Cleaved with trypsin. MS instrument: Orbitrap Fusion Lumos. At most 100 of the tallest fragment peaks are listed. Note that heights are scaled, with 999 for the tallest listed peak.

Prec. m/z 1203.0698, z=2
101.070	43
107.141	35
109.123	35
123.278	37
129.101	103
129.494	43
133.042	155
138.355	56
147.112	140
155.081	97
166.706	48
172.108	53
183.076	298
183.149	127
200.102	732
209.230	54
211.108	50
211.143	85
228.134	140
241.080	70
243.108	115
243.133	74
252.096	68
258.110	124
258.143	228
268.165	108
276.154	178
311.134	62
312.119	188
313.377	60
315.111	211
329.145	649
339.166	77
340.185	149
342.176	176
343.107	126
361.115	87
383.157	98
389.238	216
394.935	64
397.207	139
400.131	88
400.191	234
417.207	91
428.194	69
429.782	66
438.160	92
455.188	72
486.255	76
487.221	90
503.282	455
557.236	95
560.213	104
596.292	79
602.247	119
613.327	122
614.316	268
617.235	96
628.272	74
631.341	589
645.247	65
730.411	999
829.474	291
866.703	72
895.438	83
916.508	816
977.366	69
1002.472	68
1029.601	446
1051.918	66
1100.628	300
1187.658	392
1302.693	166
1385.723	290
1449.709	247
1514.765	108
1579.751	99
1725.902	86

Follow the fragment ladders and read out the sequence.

The 2+ precursor ion, m/z 1203.0698, has neutral mass 2404.125 Da.

Here is the y series, read from the C-terminus and starting from water plus a proton (19.018):
y1 147.112: +128.094 = K
y2 276.154: +129.042 = E
y3 389.238: +113.084 = L/I
y4 503.282: +114.044 = N
y5 631.341: +128.059 = Q
y6 730.411: +99.070 = V
y7 829.474: +99.063 = V
y8 916.508: +87.034 = S
y9 1029.601: +113.093 = L/I
y10 1100.628: +71.027 = A
y11 1187.658: +87.030 = S
y12 1302.693: +115.035 = D
y13 1449.709: +147.016 = M(+15.99)
The whole peptide (MH+) lies 955.42 above the last y ion, matching a stretch that the mass alone does not identify

With a proton (1.007) as the starting point, the b ladder from the N-terminus reads:
b2 200.102: +199.095 = possibly A + Q
b3 329.145: +129.043 = E
b5 560.213: +231.068 = possibly A + C(+57.02)
b6 617.235: +57.022 = G

Given the precursor mass, the b ion at 617.235 and the y ion at 1449.709 break bonds that are 339.20 apart: a stretch that the mass alone does not identify

Combined: [gap 199.095]E[gap 231.068]G[gap 339.20]M(ox)DSALSVVQNLEK. These steps give only the mass of each gap. Read L as L or I.

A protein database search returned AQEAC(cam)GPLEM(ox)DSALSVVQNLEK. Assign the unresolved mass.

The gap of 199.095 is AQ, calculated 199.096.
The gap of 231.068 is AC(cam), calculated 231.068.
The gap of 339.20 is PLE, calculated 339.179.
The whole peptide comes to 2404.125 Da, against 2404.125 measured.

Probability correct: 0.99
Peak labels:
730.411,y(6)
916.508,y(8)
200.102,b(2)
329.145,b(3)
631.341,y(5)
503.282,y(4)
1029.601,y(9)
1187.658,y(11)
1100.628,y(10)
183.076,b(2)-17
829.474,y(7)
1385.723,y(13)-64
614.316,y(5)-17
1449.709,y(13)
258.143,y(2)-18
389.238,y(3)
315.111,int C(cam)GP
312.119,b(3)-17
276.154,y(2)
342.176,int VQN
1302.693,y(12)
133.042,Imm-C(cam)
340.185,int PLE
228.134,int VQ
147.112,y(1)
397.207,int GPLE
183.149,int PL-28
343.107,int EAC(cam)-18
258.110,int QE
613.327,y(5)-18
602.247,int PLEM(ox)D
243.108,int QN
1514.765,y(14)-64
268.165,int GPL
560.213,b(5)
129.101,y(1)-18
383.157,b(4)-17
155.081,int GP
617.235,b(6)
487.221,int PLEM(ox)
361.115,int EAC(cam)
211.143,int PL
486.255,y(4)-17
243.133,int LE
428.194,int C(cam)GPL
311.134,b(3)-18
172.108,a(2)
101.070,Imm-Q